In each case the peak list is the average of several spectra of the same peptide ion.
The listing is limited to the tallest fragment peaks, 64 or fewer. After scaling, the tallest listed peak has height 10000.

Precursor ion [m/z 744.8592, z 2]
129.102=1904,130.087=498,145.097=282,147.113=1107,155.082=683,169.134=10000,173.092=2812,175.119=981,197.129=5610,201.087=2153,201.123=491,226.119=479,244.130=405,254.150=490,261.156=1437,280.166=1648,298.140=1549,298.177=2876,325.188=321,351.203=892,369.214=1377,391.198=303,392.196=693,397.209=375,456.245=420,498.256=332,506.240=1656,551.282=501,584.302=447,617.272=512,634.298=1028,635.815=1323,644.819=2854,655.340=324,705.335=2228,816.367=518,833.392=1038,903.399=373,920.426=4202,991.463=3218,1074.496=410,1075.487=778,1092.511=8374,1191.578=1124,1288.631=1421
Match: AEPVTASQAQNMNK - 0.99
Modified residues: none; Formula: C60H101N19O23S; Theoretical neutral mass: 1487.7038 Da; Share of listed intensity explained: 93%; Backbone bonds with an ion: 12 of 13; Source protein: Uncharacterized protein YbiJ (ybiJ, P0AAX3); Residues: 23-36; Taxon: Escherichia coli; Order taken from the database: A1-E2
Peak assignments: {"169.134": "int PV-CO", "1092.511": "y10", "197.129": "int PV", "920.426": "y8", "991.463": "y9", "298.177": "int PVT", "644.819": "y12 2+", "173.092": "a2", "705.335": "y6", "201.087": "b2", "129.102": "y1-H2O", "506.240": "y4", "280.166": "int PVT-H2O", "298.140": "b3", "261.156": "y2", "1288.631": "y12", "369.214": "a4", "635.815": "y12-H2O 2+", "1191.578": "y11", "147.113": "y1", "833.392": "y7", "634.298": "y5", "1075.487": "y10-NH3", "392.196": "y3", "816.367": "y7-NH3", "617.272": "y5-NH3", "551.282": "b6-H2O", "130.087": "y1-NH3", "201.123": "int VT", "584.302": "int PVTASQ", "456.245": "int PVTAS", "1074.496": "y10-H2O", "244.130": "y2-NH3", "397.209": "b4", "903.399": "y8-NH3", "498.256": "b5"}

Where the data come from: The sample derives from Escherichia coli. Fragmentation technique: HCD.